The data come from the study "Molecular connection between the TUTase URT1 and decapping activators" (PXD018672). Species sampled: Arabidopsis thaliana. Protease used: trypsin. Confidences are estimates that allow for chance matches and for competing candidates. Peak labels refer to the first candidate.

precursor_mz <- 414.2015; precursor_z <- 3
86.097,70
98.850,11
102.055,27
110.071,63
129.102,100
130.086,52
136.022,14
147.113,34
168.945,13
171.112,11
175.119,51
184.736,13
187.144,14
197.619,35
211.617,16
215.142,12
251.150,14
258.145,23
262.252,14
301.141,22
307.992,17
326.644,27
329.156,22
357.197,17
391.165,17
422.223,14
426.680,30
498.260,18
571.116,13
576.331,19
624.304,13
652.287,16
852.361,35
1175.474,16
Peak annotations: y1 +K at 147.11, b4 at 422.22, b4^2 at 211.62, b6 +DD at 652.29, b6^2 at 326.64, b7^2 +E at 391.17, b8 +A at 852.36, b8^2 at 426.68, y1-H2O at 129.10, y1-NH3 at 130.09, y2-H2O at 258.15, imm L/I at 86.10, imm E at 102.06, imm H at 110.07
Possible identities:
1) GRAHDDEAIEK | very strong, 98%
Modified residues: none | Molecular formula: C50H81N17O20 | Calculated mass: 1239.5844 Da | Bond coverage: 5 of 10 | Organism: Arabidopsis thaliana